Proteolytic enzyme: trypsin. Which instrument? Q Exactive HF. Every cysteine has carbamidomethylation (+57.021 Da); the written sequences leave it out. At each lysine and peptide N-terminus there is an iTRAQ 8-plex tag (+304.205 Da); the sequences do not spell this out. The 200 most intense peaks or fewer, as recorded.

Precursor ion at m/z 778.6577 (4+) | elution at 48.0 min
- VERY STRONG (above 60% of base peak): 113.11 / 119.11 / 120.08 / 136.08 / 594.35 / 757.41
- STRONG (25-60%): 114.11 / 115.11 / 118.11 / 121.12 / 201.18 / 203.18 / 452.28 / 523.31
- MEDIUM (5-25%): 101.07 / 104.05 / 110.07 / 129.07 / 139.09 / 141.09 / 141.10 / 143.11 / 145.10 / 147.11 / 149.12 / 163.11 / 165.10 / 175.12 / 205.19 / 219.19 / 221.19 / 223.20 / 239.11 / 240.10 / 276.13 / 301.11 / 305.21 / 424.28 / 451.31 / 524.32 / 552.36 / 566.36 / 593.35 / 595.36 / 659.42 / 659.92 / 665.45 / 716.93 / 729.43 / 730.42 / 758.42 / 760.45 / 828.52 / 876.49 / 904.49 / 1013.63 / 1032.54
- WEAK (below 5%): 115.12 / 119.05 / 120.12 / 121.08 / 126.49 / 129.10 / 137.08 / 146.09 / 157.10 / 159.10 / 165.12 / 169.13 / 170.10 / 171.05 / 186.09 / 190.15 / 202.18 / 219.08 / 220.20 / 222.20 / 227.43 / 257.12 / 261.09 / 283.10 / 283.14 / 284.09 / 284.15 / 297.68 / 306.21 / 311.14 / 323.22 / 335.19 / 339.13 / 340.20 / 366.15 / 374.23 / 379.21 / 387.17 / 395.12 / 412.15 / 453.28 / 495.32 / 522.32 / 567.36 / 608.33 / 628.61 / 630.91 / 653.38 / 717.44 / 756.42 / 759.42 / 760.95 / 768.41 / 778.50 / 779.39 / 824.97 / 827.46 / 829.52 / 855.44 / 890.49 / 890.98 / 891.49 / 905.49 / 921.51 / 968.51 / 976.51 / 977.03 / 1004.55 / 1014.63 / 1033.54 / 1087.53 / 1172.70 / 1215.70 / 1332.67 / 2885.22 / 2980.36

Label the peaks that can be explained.
119.11 -> reporter ion, 594.35 -> b3, 113.11 -> reporter ion, 136.08 -> immonium Y, 757.41 -> b4, 114.11 -> reporter ion, 118.11 -> reporter ion, 115.11 -> reporter ion, 121.12 -> reporter ion, 523.31 -> b2, 452.28 -> b1, 552.36 -> y2, 659.42 -> y6++, 595.36 -> b3 M+1, 101.07 -> immonium Q, 758.42 -> b4 M+1, 451.31 -> y1, 904.49 -> b5, 276.13 -> int. FQ, 659.92 -> y6++ M+1, 760.45 -> y8++, 828.52 -> y4, 665.45 -> y3, 104.05 -> immonium M, 1032.54 -> b6, 424.28 -> a1, 524.32 -> b2 M+1, 566.36 -> a3, 716.93 -> y7++, 876.49 -> a5, 301.11 -> int. QGD, 760.95 -> y8++ M+1, 905.49 -> b5 M+1, 453.28 -> b1 M+1, 261.09 -> int. ME, 137.08 -> immonium Y M+1, 257.12 -> int. QQ, 283.14 -> int. YF-CO, 567.36 -> a3 M+1, 976.51 -> y12++, 717.44 -> y7++ M+1, 890.49 -> y10++, 630.91 -> y5++, 495.32 -> a2, 759.42 -> b4 M+2, 120.12 -> reporter ion, 824.97 -> y9++, 1033.54 -> b6 M+1, 311.14 -> int. YF, 890.98 -> y10++ M+1, 115.12 -> reporter ion, 891.49 -> y10++ M+2, 1004.55 -> a6, 768.41 -> int. N[+0.9840]GKY, 186.09 -> int. QG, 653.38 -> int. GKY

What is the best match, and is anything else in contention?
FAAYFQQGDMESN[+0.9840]GKYITK
P(correct): 99%

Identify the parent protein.
Glucose-6-phosphate isomerase (A0A8C2RAT8), residues 356 to 374; it is shared, with other genes numbering 7.